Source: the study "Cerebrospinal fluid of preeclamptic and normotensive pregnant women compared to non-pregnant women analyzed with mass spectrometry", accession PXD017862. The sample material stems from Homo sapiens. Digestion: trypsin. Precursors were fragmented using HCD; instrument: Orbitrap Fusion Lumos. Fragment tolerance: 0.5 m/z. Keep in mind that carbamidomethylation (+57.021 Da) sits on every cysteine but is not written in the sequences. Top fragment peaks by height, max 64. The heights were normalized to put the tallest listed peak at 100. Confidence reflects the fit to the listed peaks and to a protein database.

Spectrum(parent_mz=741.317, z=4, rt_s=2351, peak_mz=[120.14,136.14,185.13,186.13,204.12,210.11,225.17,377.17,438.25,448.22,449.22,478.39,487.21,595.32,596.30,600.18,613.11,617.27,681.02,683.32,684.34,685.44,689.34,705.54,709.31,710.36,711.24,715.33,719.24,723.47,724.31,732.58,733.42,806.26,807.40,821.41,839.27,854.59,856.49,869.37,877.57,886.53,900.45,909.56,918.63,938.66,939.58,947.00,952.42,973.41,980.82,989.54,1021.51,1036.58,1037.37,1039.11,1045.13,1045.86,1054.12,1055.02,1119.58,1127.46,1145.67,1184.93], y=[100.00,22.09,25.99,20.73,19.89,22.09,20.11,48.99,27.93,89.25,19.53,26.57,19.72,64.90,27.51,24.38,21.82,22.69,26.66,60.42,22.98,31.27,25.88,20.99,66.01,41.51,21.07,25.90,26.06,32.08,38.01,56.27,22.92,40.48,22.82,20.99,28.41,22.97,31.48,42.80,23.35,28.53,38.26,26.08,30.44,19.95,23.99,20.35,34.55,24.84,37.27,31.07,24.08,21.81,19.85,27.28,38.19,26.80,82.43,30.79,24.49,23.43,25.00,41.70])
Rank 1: HSCQSDGNSIYFHGNEGSEFNFATTR 0.90
Mods: only the fixed ones | Monoisotopic mass: 2961.2372 Da | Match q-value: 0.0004 | Protein's organism: Homo sapiens | Precursor neutral mass: 2961.239 Da | Order taken from the database: H1-S2, C3-S5, D6-N8, I10-S18, T24-R26
Ion assignments:
- 120.14: imm(F)
- 448.22: y4
- 1054.12: b19(2+)
- 709.31: y6
- 595.32: y5
- 377.17: y3
- 1184.93: b21(2+)
- 1045.13: b19-H2O(2+)
- 856.49: y7
- 989.54: b18(2+)
- 596.30: y5 iso1
- 1039.11: y18(2+)
- 715.33: b6 or y13(2+)
- 973.41: b9
- 600.18: b5
- 1127.46: b20(2+)
- 136.14: imm(Y)
- 225.17: b2
- 487.21: b9(2+)
- 449.22: y4 iso1